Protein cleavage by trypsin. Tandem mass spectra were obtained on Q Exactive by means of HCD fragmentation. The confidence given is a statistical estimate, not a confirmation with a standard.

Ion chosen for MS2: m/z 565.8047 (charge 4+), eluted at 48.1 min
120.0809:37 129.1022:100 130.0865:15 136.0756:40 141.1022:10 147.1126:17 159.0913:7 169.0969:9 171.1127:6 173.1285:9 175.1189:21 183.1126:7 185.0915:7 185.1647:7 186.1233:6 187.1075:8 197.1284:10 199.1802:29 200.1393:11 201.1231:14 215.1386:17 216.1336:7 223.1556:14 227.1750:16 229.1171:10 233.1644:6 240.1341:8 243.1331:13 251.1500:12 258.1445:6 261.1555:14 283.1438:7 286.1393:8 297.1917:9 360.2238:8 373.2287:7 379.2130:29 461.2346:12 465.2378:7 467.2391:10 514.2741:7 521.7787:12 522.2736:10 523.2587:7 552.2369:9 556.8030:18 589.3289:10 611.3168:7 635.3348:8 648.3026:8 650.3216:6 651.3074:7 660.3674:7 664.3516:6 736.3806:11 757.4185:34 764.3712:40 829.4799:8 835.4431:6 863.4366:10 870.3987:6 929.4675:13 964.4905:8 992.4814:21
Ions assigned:
120.0809 → Imm-F
129.1022 → y1-H2O
130.0865 → y1-NH3
136.0756 → Imm-Y
147.1126 → y1
258.1445 → y2-H2O
283.1438 → a2
286.1393 → int. LGD
297.1917 → int. PAK
379.2130 → y7++
461.2346 → y4
465.2378 → y9++
467.2391 → b3
521.7787 → y10++
589.3289 → y5
611.3168 → int. PAKANE
635.3348 → b5
660.3674 → y6
736.3806 → a6
757.4185 → y7
764.3712 → b6
835.4431 → a7
863.4366 → b7
929.4675 → y9
964.4905 → a8
992.4814 → b8
Sequence: YFRPAEVELLLGDPAKANEK (99%)
Modified residues: none | Theoretical neutral mass: 2259.1899 Da | Mass error: -0.1 ppm | Cleavages seen: 12 of 19 | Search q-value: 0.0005 | Order not shown by the fragments: Y1-R3, P4-A5, G12-D13, A17-E19